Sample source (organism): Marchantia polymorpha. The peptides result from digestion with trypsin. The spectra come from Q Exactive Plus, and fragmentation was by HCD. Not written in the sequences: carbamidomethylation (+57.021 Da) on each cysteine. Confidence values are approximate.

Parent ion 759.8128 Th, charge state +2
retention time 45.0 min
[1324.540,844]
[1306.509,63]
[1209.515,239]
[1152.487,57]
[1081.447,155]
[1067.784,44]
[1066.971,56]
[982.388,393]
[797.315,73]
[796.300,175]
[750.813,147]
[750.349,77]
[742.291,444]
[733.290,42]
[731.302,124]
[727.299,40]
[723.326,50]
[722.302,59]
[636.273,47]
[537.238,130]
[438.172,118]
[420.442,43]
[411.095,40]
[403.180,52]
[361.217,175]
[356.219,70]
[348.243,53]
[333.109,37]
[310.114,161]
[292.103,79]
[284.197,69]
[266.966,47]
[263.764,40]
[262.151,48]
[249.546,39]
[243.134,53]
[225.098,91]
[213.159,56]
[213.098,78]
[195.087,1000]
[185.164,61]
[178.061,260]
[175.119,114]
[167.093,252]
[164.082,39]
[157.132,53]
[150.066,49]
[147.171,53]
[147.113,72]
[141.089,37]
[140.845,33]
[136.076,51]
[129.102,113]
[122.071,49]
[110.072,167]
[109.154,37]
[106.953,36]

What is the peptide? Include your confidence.
GHN[Deamidated]GAVWCCDVSR - firm, 99%

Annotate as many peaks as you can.
  110.07 H immonium
  167.09 a2
  175.12 y1
  195.09 b2
  262.15 y2
  292.10 b3-H2O
  310.11 b3
  361.22 y3
  438.17 b5
  537.24 b6
  636.27 y5
  722.30 y12-H2O²⁺
  723.33 b7
  731.30 y12²⁺
  750.81 parent-H2O²⁺
  796.30 y6
  982.39 y7
  1081.45 y8
  1152.49 y9
  1209.52 y10
  1306.51 y11-H2O
  1324.54 y11